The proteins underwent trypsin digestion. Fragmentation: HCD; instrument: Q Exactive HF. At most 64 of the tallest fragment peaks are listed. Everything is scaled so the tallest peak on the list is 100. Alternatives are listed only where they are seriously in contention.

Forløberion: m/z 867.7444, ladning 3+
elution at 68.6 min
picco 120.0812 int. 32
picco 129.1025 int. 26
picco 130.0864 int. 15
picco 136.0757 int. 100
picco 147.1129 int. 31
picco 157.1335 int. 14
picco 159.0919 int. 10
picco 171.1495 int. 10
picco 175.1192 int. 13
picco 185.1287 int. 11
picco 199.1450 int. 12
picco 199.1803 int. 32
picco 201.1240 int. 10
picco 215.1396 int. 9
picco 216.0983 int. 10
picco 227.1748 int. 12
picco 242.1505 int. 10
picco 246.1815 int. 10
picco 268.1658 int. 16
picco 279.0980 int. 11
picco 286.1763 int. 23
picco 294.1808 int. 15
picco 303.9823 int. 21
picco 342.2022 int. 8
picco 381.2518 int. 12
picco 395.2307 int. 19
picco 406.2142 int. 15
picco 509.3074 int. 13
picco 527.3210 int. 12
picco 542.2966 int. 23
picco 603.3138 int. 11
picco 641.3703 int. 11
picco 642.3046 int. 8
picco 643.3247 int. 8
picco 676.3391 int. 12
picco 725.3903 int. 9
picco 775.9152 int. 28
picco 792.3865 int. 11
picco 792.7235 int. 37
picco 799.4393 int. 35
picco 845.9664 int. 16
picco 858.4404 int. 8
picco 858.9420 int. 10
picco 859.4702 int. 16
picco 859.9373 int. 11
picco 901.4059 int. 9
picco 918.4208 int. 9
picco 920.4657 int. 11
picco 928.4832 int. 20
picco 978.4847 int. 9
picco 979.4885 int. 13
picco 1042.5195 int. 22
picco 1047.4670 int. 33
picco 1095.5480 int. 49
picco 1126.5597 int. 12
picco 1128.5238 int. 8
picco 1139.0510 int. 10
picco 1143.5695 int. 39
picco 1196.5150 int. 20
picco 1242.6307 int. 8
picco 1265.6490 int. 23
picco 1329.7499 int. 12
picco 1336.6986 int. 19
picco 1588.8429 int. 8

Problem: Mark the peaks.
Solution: 120.08 -> F immonium, 129.10 -> y1-H2O, 130.09 -> y1-NH3, 136.08 -> Y immonium, 147.11 -> y1, 199.18 -> a2, 201.12 -> int VT, 216.10 -> int TN, 227.17 -> b2, 279.10 -> int YD, 294.18 -> y2, 342.20 -> b3, 395.23 -> y3, 542.30 -> y4, 603.31 -> b5, 641.37 -> y5, 725.39 -> y6-NH3, 799.44 -> y7, 901.41 -> b8-NH3, 918.42 -> b8, 928.48 -> y8, 1042.52 -> y9, 1143.57 -> y10, 1196.52 -> b10, 1242.63 -> y11

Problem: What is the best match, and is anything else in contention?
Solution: LIDNFEGEYDYVTNEGTVFTFK
Probability: 0.99

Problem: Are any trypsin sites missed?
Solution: It has none.

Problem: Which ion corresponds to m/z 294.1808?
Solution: m/z 294.1808 is assigned as y2, that is, the last 2 residues (FK), charge 1+.